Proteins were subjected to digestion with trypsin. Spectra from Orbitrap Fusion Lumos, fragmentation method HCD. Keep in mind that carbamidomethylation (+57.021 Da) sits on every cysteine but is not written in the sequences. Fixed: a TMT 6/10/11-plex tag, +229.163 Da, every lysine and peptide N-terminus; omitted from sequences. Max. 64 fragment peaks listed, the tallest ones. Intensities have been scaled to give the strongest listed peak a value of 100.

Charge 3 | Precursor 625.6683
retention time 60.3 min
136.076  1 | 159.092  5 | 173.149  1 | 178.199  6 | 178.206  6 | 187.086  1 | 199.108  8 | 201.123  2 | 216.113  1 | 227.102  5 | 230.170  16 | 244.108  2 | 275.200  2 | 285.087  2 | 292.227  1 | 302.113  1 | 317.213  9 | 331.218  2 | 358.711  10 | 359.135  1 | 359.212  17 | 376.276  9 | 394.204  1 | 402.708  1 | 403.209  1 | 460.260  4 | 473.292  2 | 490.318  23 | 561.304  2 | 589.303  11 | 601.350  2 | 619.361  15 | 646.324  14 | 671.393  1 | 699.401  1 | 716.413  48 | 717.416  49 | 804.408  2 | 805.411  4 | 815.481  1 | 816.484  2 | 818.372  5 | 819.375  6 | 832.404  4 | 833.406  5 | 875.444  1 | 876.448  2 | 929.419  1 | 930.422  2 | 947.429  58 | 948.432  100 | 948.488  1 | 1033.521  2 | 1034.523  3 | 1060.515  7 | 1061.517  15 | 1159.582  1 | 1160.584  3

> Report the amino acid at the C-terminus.
K (lysine).

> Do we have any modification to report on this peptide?
Modifications to report: none.

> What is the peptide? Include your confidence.
ETEGWDIVPENK - confident

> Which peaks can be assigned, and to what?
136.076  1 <?> | 159.092  5 <immonium W> | 173.149  1 <?> | 178.199  6 <?> | 178.206  6 <?> | 187.086  1 <?> | 199.108  8 <PE-CO internal> | 201.123  2 <?> | 216.113  1 <GW-CO internal> | 227.102  5 <PE internal> | 230.170  16 <cleaved tag> | 244.108  2 <GW internal> | 275.200  2 <?> | 285.087  2 <?> | 292.227  1 <?> | 302.113  1 <WD internal> | 317.213  9 <?> | 331.218  2 <a1+> | 358.711  10 <y4++> | 359.135  1 <GWD internal> | 359.212  17 <b1+> | 376.276  9 <y1+> | 394.204  1 <?> | 402.708  1 <?> | 403.209  1 <?> | 460.260  4 <b2+> | 473.292  2 <y2-NH3+> | 490.318  23 <y2+> | 561.304  2 <a3+> | 589.303  11 <b3+> | 601.350  2 <y3-H2O+> | 619.361  15 <y3+> | 646.324  14 <b4+> | 671.393  1 <?> | 699.401  1 <?> | 716.413  48 <y4+> | 717.416  49 <?> | 804.408  2 <a5+> | 805.411  4 <?> | 815.481  1 <y5+> | 816.484  2 <?> | 818.372  5 <?> | 819.375  6 <?> | 832.404  4 <b5+> | 833.406  5 <?> | 875.444  1 <?> | 876.448  2 <?> | 929.419  1 <b6-H2O+> | 930.422  2 <?> | 947.429  58 <b6+> | 948.432  100 <?> | 948.488  1 <?> | 1033.521  2 <?> | 1034.523  3 <?> | 1060.515  7 <b7+> | 1061.517  15 <?> | 1159.582  1 <b8+> | 1160.584  3 <?>

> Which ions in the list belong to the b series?
b1, b2, b3, b4, b5, b6, b7 and b8.

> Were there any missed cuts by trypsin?
No site was missed.

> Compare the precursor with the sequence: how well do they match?
m/z calculated: 625.6682. Resulting error: +0.2 ppm.